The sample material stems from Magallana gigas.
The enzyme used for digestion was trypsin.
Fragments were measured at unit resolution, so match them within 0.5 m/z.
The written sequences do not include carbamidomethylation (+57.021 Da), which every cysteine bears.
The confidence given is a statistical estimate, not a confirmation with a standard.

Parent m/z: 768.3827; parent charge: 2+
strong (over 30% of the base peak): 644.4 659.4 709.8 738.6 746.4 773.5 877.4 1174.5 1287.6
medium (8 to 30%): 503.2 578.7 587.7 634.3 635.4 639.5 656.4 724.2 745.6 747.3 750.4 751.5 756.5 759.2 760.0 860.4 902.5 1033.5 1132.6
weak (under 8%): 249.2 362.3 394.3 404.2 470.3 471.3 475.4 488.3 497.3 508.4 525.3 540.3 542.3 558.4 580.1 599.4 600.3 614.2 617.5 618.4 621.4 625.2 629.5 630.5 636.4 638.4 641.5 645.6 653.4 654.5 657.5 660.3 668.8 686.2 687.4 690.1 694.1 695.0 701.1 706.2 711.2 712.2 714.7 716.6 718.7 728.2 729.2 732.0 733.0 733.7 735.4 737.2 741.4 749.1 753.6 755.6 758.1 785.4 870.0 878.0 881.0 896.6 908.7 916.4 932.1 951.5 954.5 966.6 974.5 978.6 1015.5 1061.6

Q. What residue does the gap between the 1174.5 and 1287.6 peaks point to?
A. The gap comes to 113.1. The residue that fits is leucine or isoleucine (L/I), residue mass 113.1.

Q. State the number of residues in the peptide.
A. It contains 13 residues.

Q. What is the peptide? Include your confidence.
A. {"FQQVMENPSLLMV": "99%"}

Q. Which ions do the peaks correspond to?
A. 1287.6 [b(11)+] | 877.4 [b(7)+] | 659.4 [y(6)+] | 746.4 [b(6)-NH3+] | 773.5 [y(7)+] | 1174.5 [b(10)+] | 1033.5 [y(9)+] | 759.2 [prec-H2O++] | 503.2 [b(4)+] | 902.5 [y(8)+] | 860.4 [b(7)-NH3+] | 747.3 [b(6)-NH3+ isotope] | 634.3 [b(5)+] | 1132.6 [y(10)+] | 249.2 [y(2)+] | 404.2 [b(3)+] | 1015.5 [y(9)-H2O+] | 362.3 [y(3)+] | 974.5 [b(8)+] | 1061.6 [b(9)+] | 660.3 [y(6)+ isotope]

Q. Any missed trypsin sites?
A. None present.

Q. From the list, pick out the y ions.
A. y2, y3, y6, y7, y8, y9 and y10.

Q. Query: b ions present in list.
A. b3, b4, b5, b7, b8, b9, b10 and b11.

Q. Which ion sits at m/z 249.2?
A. m/z 249.2 = y(2)+; the last 2 residues (MV), charge 1+.